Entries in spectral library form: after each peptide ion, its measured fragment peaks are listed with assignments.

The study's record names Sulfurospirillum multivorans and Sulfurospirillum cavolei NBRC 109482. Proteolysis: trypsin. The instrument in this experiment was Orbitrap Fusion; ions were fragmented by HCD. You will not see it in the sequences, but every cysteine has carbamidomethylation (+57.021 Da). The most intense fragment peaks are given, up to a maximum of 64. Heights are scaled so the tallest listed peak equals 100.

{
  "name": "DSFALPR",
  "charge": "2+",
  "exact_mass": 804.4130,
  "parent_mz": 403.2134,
  "peaks": [[103.054, 2.5], [110.071, 4.2], [120.081, 30.3, "immonium F"], [127.050, 14.2], [129.102, 6.6], [130.050, 3.8], [130.086, 1.9], [136.076, 1.6], [145.061, 5.7], [147.113, 2.5], [156.077, 1.7], [157.061, 1.8], [157.134, 2.0], [158.092, 7.3, "y1-NH3"], [171.149, 4.3], [173.056, 9.3], [173.451, 3.0], [173.455, 2.0], [175.071, 12.0, "a2"], [175.119, 43.0, "y1"], [181.108, 1.7], [183.113, 1.7], [183.149, 2.6], [185.056, 1.6, "b2-H2O"], [185.165, 13.8], [190.098, 5.4], [191.118, 3.5], [199.144, 4.7], [201.123, 8.3], [203.066, 3.9, "b2"], [207.113, 4.7], [209.103, 6.4], [213.160, 5.7], [219.113, 3.8], [219.149, 5.4], [221.642, 1.5], [232.140, 1.5], [240.134, 8.2], [247.144, 3.8], [255.145, 12.6, "y2-NH3"], [258.145, 4.2], [262.155, 1.8], [272.172, 12.0, "y2"], [286.140, 13.3], [290.161, 3.2], [304.129, 2.6], [305.161, 23.8], [308.172, 4.5], [322.187, 17.8], [332.124, 4.1, "b3-H2O"], [339.203, 4.7], [345.224, 2.4], [385.256, 13.8, "y3"], [386.219, 1.7], [421.256, 81.7], [442.278, 10.2], [456.293, 41.2, "y4"], [503.298, 3.1], [520.325, 100.0], [603.362, 16.1, "y5"], [633.409, 18.4], [650.327, 2.0], [651.330, 2.8], [691.393, 1.9]]
}
ID confidence: almost certain, 99%

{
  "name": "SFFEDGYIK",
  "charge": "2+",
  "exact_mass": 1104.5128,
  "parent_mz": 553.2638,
  "peaks": [[103.054, 2.5], [120.081, 8.2, "immonium F"], [129.102, 5.6, "y1-H2O"], [130.086, 2.8, "y1-NH3"], [136.076, 5.3, "immonium Y"], [144.081, 1.1], [147.113, 6.8, "y1"], [159.092, 1.4], [162.091, 5.4], [175.119, 1.2], [187.144, 4.7], [200.140, 1.1], [207.113, 100.0, "a2"], [215.139, 1.6], [235.108, 17.3, "b2"], [249.124, 4.1, "int(FE-CO)"], [260.197, 7.2, "y2"], [267.149, 3.3, "int(FF-CO)"], [277.118, 4.5, "int(FE)"], [295.144, 1.1, "int(FF)"], [302.098, 1.4, "int(EDG)"], [315.130, 1.1], [336.119, 4.8, "int(DGY)"], [382.176, 1.2, "b3"], [392.146, 2.0, "int(FED)"], [419.157, 1.8], [423.261, 2.1, "y3"], [436.214, 1.8, "y7 2+"], [437.167, 2.1], [447.152, 1.9], [449.167, 2.0, "int(FEDG)"], [449.203, 1.4, "int(DGYI)"], [465.162, 3.2, "int(EDGY)"], [480.282, 10.7, "y4"], [483.188, 1.0], [578.246, 1.1], [584.236, 7.4], [595.310, 14.7, "y5"], [612.231, 5.1], [646.353, 2.6], [697.321, 2.2], [706.342, 3.6, "y6-H2O"], [724.352, 21.0, "y6"], [725.315, 1.4], [871.421, 54.7, "y7"], [1018.491, 1.0, "y8"]]
}
ID confidence: almost certain, 99%

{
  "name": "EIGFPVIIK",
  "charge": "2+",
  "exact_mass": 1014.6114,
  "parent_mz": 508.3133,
  "peaks": [[103.054, 6.8], [110.071, 1.3], [120.081, 26.0, "immonium F"], [129.066, 7.7], [129.102, 8.6, "y1-H2O"], [130.086, 4.6, "y1-NH3"], [132.102, 1.2], [136.076, 13.2], [143.118, 1.4], [147.113, 13.5, "y1"], [169.134, 10.2, "int(PV-CO)"], [170.118, 3.3], [173.451, 1.4], [175.119, 1.9], [177.102, 27.2, "int(GF-CO)"], [197.129, 52.1, "int(PV)"], [199.181, 2.9, "int(II-CO)"], [201.087, 1.4], [201.123, 2.2], [205.097, 2.9, "int(GF)"], [207.113, 2.9], [215.139, 71.6, "a2"], [225.124, 13.6, "b2-H2O"], [227.176, 1.9, "int(II)"], [242.186, 1.8, "y2-H2O"], [243.134, 6.9, "b2"], [246.181, 1.2], [254.150, 3.0], [260.197, 14.6, "y2"], [282.145, 5.7, "b3-H2O"], [282.218, 1.4], [285.205, 12.4, "y5 2+"], [300.155, 2.7, "b3"], [302.150, 4.9, "int(GFP)"], [310.213, 34.4, "int(PVI)"], [314.171, 1.7], [317.218, 1.3], [358.739, 1.7, "y6 2+"], [365.193, 2.9], [367.234, 1.6], [373.224, 2.4], [373.281, 16.6, "y3"], [395.302, 5.6], [401.219, 16.8, "int(GFPV)"], [423.297, 9.7, "int(PVII)"], [429.214, 3.0, "b4-H2O"], [446.262, 2.1], [457.282, 1.4, "int(FPVI)"], [464.262, 2.1], [472.350, 3.9, "y4"], [486.308, 5.2], [514.275, 1.3], [514.303, 13.8], [559.346, 2.4], [569.403, 100.0, "y5"], [578.273, 1.3], [599.393, 2.0], [627.388, 4.3], [628.329, 1.3], [694.364, 4.1], [716.472, 5.0, "y6"], [729.452, 1.2], [730.455, 1.4], [773.493, 52.7, "y7"]]
}
ID confidence: almost certain, 99%